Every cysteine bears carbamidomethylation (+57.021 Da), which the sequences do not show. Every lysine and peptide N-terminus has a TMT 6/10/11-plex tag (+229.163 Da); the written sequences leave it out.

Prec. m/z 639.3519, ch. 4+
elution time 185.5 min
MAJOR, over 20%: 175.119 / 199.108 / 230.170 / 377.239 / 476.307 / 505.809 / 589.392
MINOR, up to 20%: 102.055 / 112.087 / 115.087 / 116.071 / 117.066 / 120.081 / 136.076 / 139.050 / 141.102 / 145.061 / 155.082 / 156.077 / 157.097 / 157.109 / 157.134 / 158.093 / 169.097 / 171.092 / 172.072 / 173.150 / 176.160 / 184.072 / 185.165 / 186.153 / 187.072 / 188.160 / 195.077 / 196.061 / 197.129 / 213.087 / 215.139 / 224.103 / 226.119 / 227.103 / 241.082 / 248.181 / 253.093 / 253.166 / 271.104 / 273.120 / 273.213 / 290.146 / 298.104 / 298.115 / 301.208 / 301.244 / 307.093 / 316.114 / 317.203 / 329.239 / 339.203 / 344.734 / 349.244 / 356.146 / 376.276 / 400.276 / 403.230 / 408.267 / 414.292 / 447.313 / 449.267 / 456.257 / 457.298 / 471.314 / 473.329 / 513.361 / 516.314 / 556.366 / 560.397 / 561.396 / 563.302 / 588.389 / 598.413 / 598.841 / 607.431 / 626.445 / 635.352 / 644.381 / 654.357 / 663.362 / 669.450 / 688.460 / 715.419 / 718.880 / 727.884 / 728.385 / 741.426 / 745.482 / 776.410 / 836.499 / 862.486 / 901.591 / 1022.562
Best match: FVLVGSGNPEEGELRPQLLDR - 99%
Elemental formula: C110[13C]4H185N30[15N]O35
Theoretical neutral mass: 2553.3754 Da
Intensity explained: 69%
Bond coverage: 16 of 20
Protein match: Mg-protoporphyrin IX chelatase (chlI, Q4G388)
Residues: 189-209
Organism: Emiliania huxleyi
Peak annotations:
175.119 y1
290.146 y2
403.230 y3
516.314 y4
741.426 y6
449.267 y7++
505.809 y8++
598.841 y10++
663.362 y11++
727.884 y12++
776.410 y13++
377.239 b1
476.307 b2
589.392 b3
688.460 b4
745.482 b5
157.109 y1-H2O
158.093 y1-NH3
273.120 y2-NH3
654.357 y11-H2O++
718.880 y12-H2O++
349.244 a1
561.396 a3
117.066 internal GS-CO
145.061 internal GS
157.097 internal VG
172.072 internal GN
187.072 internal EG
199.108 internal PE-CO
226.119 internal PQ
227.103 internal PE
298.104 internal EEG-H2O
316.114 internal EEG
339.203 internal PQL
356.146 internal PEE
456.257 internal GELR
102.055 imm(E)
112.087 imm(R-NH3)
120.081 imm(F)
230.170 tag ion
728.385 y12++ isotope

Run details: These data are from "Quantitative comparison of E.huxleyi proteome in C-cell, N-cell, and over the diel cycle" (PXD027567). The sample originates from Emiliania huxleyi. Digest: trypsin. Spectra were acquired by HCD fragmentation; the instrument was Q Exactive HF.